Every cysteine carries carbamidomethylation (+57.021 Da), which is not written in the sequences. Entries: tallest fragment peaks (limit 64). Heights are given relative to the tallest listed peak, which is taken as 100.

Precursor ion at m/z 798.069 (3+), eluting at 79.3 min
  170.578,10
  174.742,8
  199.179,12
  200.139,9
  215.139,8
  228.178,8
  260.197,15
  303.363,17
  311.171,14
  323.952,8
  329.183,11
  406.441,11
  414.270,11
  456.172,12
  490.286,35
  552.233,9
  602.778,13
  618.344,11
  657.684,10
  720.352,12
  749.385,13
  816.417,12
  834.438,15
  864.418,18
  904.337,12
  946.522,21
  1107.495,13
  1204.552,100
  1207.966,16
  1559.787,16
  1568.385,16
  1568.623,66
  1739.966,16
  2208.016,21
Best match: LTNIYDILLEPDQDCVTEIK - very high, 99%
Mods: only the fixed ones
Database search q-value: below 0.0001
Measured neutral mass: 2391.185 Da
Order taken from the database: L1-T2, I4-D6, L9-E10, D12-Q13, C15-V16, T17-E18, I19-K20
Fragment matches:
b2: 215.139
y2: 260.197
b3-H2O: 311.171
b3: 329.183
internal PDQD: 456.172
y4: 490.286
y10++: 602.778
b6: 720.352
y6: 749.385
b7-NH3: 816.417
y7: 864.418
b8: 946.522
y9: 1107.495
y10: 1204.552

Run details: The specimen is from Schistosoma mansoni. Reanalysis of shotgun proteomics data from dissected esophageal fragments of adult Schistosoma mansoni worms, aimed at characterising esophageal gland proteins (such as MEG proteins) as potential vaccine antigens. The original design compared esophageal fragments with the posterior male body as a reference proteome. Experimental condition: material: esophageal fragment of adult worm; time: adult, 45 days after mouse infection. Protein digestion was performed with trypsin. Recorded on Q Exactive HF.